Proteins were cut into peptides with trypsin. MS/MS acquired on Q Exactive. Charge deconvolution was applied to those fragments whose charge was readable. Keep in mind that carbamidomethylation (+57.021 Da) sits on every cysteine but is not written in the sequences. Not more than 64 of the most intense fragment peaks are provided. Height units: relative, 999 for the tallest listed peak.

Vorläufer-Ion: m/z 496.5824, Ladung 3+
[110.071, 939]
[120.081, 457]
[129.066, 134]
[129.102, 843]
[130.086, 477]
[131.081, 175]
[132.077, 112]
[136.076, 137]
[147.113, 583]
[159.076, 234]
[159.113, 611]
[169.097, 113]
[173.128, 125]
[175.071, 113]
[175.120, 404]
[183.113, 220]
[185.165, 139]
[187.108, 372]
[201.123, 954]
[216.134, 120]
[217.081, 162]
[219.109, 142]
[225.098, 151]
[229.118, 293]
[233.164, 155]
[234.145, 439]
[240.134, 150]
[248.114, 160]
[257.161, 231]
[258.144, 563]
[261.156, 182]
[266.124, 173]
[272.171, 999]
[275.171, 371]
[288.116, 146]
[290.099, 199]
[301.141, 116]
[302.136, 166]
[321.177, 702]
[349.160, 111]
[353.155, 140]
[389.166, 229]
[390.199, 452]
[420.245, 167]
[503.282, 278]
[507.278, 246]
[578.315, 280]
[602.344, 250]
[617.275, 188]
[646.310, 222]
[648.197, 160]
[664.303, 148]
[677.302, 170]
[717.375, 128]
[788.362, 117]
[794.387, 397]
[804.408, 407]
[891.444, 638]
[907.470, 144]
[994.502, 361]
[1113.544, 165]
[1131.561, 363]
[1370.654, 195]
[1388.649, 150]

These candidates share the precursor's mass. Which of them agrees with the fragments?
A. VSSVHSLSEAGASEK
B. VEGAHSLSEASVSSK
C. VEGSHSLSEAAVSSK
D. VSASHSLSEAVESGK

The answer is VEGAHSLSEASVSSK, option B.

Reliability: firm, 99%
Fragment matches:
mz,ion
147.113,y1 +K
234.145,y2 +S
321.177,y3 +S
420.245,y4 +V
507.278,y5 +S
578.315,y6 +A
794.387,y8 +SE
907.470,y9 +L
994.502,y10 +S
1131.561,y11 +H
229.118,b2 +VE
129.102,y1-H2O
130.086,y1-NH3
216.134,y2-H2O
1113.544,y11-H2O
1370.654,y14-H2O
201.123,a2
258.144,a3
266.124,int. GAH
353.155,int. GAHS
110.071,imm(H)